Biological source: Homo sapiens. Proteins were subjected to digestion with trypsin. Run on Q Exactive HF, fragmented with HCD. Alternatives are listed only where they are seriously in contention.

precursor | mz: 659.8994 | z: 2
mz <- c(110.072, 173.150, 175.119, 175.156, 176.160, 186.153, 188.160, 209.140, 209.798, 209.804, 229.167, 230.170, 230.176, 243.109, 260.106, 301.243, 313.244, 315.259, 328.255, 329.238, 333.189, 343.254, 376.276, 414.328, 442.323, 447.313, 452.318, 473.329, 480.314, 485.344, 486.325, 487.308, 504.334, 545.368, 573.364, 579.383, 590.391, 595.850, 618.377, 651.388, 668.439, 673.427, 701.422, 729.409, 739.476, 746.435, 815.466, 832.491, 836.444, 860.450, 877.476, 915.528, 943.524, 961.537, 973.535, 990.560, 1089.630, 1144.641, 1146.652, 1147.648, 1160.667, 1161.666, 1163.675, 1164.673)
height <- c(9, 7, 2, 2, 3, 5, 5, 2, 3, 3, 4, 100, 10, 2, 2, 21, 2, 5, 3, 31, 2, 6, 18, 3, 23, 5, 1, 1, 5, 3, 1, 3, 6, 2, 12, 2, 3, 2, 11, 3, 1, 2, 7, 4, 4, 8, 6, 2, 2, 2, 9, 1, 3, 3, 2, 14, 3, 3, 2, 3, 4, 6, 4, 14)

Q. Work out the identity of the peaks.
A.
y1 +K(tmt) 376.276
y2 +Q 504.334
y3 +N 618.377
y4 +Q 746.435
y5 +M 877.476
y6 +L 990.560
b1 +(tmt)-V 329.238
b2 +L 442.323
b3 +M 573.364
b4 +Q 701.422
b5 +N 815.466
b6 +Q 943.524
y2-H2O 486.325
y2-NH3 487.308
y4-NH3 729.409
y5-NH3 860.450
y6-NH3 973.535
a1 301.243
a2 414.328
a3 545.368
a4 673.427
a6 915.528
precursor-NH3++ 651.388
internal QN 243.109
internal MQ 260.106
intact tag 230.170

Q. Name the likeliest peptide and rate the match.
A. (tmt)-VLMQNQK(tmt), probability 0.99

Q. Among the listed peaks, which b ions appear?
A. b1, b2, b3, b4, b5 and b6.

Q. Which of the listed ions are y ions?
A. y1, y2, y3, y4, y5 and y6.

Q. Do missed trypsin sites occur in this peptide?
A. No missed cleavages.